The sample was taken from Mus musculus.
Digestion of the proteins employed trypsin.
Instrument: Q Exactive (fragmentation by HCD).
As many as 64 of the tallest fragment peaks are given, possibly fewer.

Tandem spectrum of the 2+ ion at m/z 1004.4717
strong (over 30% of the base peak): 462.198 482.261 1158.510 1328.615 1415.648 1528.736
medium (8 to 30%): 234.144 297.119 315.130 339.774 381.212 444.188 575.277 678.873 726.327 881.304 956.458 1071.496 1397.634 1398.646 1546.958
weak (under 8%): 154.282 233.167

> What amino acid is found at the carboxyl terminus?
Lysine (K).

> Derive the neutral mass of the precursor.
The neutral mass is 2006.929 Da, from (m/z − 1.00728) × 2.

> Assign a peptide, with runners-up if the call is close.
SSGTFLSGLSDC(cam)TNVTFSK
Conf.: 0.99

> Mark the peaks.
234.144: y_2 | 315.130: b_4-H2O | 381.212: y_3 | 462.198: b_5-H2O | 482.261: y_4 | 575.277: b_6-H2O | 956.458: y_8 | 1071.496: y_9 | 1158.510: y_10 | 1328.615: y_12 | 1397.634: y_13-H2O | 1398.646: y_13-H2O isotope | 1415.648: y_13 | 1528.736: y_14

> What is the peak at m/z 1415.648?
m/z 1415.648 = y_13; the last 13 residues (SGLSDCTNVTFSK), charge 1+.

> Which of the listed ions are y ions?
y2, y3, y4, y8, y9, y10, y12, y13 and y14.

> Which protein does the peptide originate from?
RRP12-like protein (Rrp12, Q6P5B0), residues 91 to 109.

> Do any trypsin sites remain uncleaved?
Count: 0.